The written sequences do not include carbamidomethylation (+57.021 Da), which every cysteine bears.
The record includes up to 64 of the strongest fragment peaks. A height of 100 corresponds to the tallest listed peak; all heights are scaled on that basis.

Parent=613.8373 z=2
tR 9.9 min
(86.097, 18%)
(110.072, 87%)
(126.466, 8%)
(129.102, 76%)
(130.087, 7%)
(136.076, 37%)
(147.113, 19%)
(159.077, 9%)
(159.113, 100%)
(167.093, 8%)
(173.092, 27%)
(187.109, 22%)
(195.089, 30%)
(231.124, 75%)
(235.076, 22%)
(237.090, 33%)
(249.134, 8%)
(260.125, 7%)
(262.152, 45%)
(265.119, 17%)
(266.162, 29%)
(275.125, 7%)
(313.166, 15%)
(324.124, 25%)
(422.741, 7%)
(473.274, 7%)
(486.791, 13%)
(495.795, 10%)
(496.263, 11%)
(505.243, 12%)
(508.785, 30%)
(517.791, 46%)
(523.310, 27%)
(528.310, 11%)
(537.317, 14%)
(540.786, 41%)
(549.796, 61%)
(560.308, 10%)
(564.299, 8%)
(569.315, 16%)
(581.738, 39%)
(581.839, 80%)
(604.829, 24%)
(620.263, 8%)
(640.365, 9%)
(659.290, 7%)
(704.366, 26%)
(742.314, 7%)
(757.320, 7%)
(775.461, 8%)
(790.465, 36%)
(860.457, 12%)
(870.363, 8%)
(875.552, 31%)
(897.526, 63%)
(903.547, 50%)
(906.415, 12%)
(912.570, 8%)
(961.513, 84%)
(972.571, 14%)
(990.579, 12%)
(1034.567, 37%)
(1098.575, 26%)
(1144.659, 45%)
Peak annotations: y2 = 237.09; y3 = 324.12; y7 = 704.37; y8 = 860.46; y9 = 961.51; y10 = 1098.58; y10^2+ = 549.80; b2 = 266.16; b4 = 523.31; b7 = 790.47; b8 = 903.55; b9 = 990.58; b9^2+ = 495.80; b10^2+ = 569.32; y2-64 = 173.09; y3-64 = 260.13; y7-64 = 640.37; y10-64 = 1034.57; y10-64^2+ = 517.79; y10-18^2+ = 540.79; b2-17 = 249.13; b9-18 = 972.57; b9-18^2+ = 486.79; b10-18^2+ = 560.31; a8 = 875.55; p-64^2+ = 581.84; p-18^2+ = 604.83; Imm-L/I = 86.10; Imm-H = 110.07
Possible sequences:
1) KHTRPGLLSM[Oxidation]A (confidence 99%)
PTMs: oxidation on M10
Formula: C52H91N17O15S
Theoretical neutral mass: 1225.6601 Da
Error: -0.1 ppm
From protein: Peptidyl-prolyl cis-trans isomerase (SMACR_01404, A0A8S8ZUD7)
Taxon: Sordaria macrospora
Observed mass: 1225.660 Da
Cleavage: one end was not made by the enzyme

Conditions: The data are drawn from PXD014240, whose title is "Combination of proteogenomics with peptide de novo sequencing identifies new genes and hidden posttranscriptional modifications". Sample species: Sordaria macrospora. Experimental condition: strain: R19027 (wild type); genotype: wild type; genome: PRJNA391581; material: mycelium; time: 7 days; medium: BMM liquid medium; method: trypsin digestion, pH 8. enzyme=trypsin.